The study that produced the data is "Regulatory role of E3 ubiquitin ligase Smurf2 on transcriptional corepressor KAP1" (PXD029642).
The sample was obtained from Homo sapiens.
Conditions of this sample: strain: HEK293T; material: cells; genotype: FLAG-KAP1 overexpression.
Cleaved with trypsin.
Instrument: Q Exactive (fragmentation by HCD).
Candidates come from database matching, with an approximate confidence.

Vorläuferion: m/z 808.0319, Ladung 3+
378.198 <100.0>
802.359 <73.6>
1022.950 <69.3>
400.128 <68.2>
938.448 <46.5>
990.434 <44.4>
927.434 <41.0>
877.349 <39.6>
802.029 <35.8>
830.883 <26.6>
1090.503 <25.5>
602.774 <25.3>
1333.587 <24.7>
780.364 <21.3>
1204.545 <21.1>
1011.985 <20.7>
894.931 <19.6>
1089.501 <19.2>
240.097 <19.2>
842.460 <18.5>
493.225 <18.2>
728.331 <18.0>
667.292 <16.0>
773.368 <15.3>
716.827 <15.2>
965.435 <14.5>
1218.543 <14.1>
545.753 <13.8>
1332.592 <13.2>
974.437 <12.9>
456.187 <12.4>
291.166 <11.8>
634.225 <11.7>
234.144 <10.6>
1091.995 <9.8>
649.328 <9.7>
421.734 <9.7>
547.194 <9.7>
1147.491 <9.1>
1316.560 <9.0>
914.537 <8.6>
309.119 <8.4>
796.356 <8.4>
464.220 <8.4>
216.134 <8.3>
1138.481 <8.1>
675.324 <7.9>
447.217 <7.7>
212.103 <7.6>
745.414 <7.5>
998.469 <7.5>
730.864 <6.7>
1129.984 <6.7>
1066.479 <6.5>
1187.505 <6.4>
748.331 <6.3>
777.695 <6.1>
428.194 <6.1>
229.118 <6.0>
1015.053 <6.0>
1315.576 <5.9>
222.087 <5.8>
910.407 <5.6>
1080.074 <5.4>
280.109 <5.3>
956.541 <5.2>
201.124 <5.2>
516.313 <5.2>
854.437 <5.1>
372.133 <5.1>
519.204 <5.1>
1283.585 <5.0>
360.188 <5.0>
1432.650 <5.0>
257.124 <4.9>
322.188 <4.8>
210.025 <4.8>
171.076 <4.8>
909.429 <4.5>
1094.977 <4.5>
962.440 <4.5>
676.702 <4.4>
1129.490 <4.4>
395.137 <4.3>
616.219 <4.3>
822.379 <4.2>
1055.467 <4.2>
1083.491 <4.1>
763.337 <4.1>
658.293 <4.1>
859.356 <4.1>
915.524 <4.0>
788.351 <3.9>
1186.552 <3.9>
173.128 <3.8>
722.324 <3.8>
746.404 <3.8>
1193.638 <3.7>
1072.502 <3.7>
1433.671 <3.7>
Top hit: (-17.03)-QQC(+57.02)FSKDIVENYFMRDSGSK - very strong, 99%
Mods: cyclisation to pyroglutamate on the N-terminus and carbamidomethylation on C3
Precursor mass error: +0.4 ppm
Intensity explained: 82%
Bonds covered: 18 of 19
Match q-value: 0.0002
Organism: Homo sapiens
Measured neutral mass: 2421.074 Da
Order not fixed by the main ion series: Q1-Q2
Fragment assignments: 201.124 -> internal DI-CO; 212.103 -> a2; 216.134 -> y2-H2O; 222.087 -> b2-H2O; 229.118 -> internal DI; 234.144 -> y2; 240.097 -> b2; 291.166 -> y3; 360.188 -> y4-H2O; 372.133 -> a3; 378.198 -> y4; 395.137 -> internal C(+57.02)FS; 400.128 -> b3; 464.220 -> y8++; 493.225 -> y5; 519.204 -> a4; 545.753 -> y9++; 547.194 -> b4; 602.774 -> y10++; 616.219 -> b5-H2O; 634.225 -> b5; 649.328 -> y6; 658.293 -> b11-NH3++; 667.292 -> y11++; 716.827 -> y12++; 728.331 -> y18+++; 748.331 -> b12++; 763.337 -> y7-NH3; 773.368 -> y13++; 780.364 -> y7; 802.029 -> precursor-H2O+++; 802.359 -> precursor-NH3+++; 822.379 -> y14-NH3++; 830.883 -> y14++; 877.349 -> b7; 894.931 -> y15++; 909.429 -> y8-H2O; 910.407 -> y8-NH3; 927.434 -> y8; 938.448 -> y16++; 962.440 -> a8; 965.435 -> b15++; 990.434 -> b8; 1011.985 -> y17++; 1022.950 -> b16++; 1083.491 -> y18-NH3++; 1089.501 -> b9; 1090.503 -> y9; 1091.995 -> y18++; 1094.977 -> b18++; 1129.490 -> b19-H2O++; 1129.984 -> b19-NH3++; 1138.481 -> b19++; 1187.505 -> y10-NH3; 1204.545 -> y10; 1218.543 -> b10; 1315.576 -> b11-NH3; 1316.560 -> y11-NH3; 1332.592 -> b11; 1333.587 -> y11; 1432.650 -> y12